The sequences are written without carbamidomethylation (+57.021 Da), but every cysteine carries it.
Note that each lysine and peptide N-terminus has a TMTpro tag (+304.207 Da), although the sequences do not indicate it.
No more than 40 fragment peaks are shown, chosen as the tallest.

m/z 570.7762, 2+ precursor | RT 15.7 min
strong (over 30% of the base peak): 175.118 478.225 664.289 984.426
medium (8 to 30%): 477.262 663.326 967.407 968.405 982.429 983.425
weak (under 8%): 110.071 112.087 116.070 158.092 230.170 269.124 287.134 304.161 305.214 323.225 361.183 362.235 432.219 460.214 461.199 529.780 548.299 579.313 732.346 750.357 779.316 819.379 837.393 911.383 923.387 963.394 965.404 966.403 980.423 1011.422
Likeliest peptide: GDADSSER (confidence 99%)
PTMs: only the fixed ones
Precursor mass error: -0.1 ppm
Explained intensity: 46%
Measured neutral mass: 1139.538 Da
Stretches of unproven order: none
Fragment assignments: [(478.225, "y4"), (175.118, "y1"), (664.289, "y6"), (663.326, "b4"), (477.262, "b2"), (158.092, "y1-NH3"), (548.299, "b3"), (819.379, "b6-H2O"), (287.134, "y2-NH3"), (750.357, "b5"), (305.214, "cleaved tag"), (460.214, "y4-H2O"), (362.235, "b1"), (304.161, "y2"), (112.087, "imm. R-NH3"), (837.393, "b6"), (461.199, "y4-NH3"), (732.346, "b5-H2O"), (779.316, "y7")]

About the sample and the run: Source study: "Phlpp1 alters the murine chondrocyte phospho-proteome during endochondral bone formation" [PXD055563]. Sample origin: Mus musculus. Experimental condition: material: chondrocytes; extract: total protein (unenriched); fraction: 02. Peptides were produced with trypsin as the protease. Tandem mass spectra were obtained on Orbitrap Fusion Lumos.